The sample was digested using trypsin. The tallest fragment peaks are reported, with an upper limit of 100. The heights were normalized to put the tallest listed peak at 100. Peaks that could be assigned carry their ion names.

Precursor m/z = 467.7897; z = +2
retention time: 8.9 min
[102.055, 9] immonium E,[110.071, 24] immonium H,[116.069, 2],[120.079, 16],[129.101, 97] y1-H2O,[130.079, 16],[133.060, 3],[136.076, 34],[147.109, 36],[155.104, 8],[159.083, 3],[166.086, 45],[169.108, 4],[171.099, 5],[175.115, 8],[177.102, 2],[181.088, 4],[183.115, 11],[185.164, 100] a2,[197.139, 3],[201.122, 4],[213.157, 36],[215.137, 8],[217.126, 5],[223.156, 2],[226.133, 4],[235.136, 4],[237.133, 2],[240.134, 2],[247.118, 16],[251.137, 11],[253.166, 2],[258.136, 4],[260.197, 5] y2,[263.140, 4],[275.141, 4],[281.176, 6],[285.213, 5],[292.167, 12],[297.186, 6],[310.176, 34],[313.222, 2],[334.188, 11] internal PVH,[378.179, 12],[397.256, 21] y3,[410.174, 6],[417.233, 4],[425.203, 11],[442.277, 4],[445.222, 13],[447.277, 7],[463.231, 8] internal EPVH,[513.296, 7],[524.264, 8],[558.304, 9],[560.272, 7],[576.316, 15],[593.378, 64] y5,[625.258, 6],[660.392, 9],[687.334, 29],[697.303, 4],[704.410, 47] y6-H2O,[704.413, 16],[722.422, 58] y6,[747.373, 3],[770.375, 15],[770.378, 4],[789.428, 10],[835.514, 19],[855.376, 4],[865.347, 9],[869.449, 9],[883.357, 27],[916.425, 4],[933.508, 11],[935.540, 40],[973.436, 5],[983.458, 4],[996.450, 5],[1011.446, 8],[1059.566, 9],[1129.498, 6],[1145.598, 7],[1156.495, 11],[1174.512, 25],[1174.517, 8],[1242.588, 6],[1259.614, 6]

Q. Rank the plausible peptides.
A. VIEPVHIK
ID confidence: 0.98

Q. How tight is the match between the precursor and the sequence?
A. We calculate m/z 467.7897, so the error is +0.1 ppm.

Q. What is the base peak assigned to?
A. The signal at m/z 185.164 corresponds to a2, namely the first 2 residues (VI), charge 1+, minus CO.